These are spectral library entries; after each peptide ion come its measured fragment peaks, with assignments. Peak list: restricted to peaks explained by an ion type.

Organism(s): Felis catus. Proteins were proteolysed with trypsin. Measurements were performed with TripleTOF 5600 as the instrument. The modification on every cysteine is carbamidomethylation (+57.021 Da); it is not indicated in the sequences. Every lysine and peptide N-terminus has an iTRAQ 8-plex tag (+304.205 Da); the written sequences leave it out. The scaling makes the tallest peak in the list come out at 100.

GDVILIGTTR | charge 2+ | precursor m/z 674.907
158.089 18% y1-NH3
175.118 51% y1
259.139 18% y2-NH3
434.235 33% y4
477.259 100% b2
576.327 47% b3
660.391 28% y6
773.486 15% y7
802.492 22% b5
872.541 70% y8
915.589 32% b6
970.563 25% y9-NH3
Certainty: 0.99

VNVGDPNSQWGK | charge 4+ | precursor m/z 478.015
159.093 77% W immonium
299.135 34% int(PNS)
305.210 100% whole tag
404.279 88% b1
451.317 92% y1
508.337 86% y2
518.323 95% b2
617.391 13% b3
694.418 21% y3
805.443 11% y4-NH3
Certainty: 0.99

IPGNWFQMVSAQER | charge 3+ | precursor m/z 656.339
155.083 5% int(PG)
158.092 10% y1-NH3
159.091 42% W immonium
175.118 22% y1
269.125 15% int(PGN)
287.134 6% y2-NH3
305.211 21% whole tag
390.298 11% a1
418.294 100% b1
432.227 5% y3
455.201 10% int(PGNW)
590.289 20% y5
686.413 18% b4
689.370 18% y6
820.404 16% y7
872.506 5% b5
930.444 7% y8-H2O
948.444 11% y8
Certainty: 0.99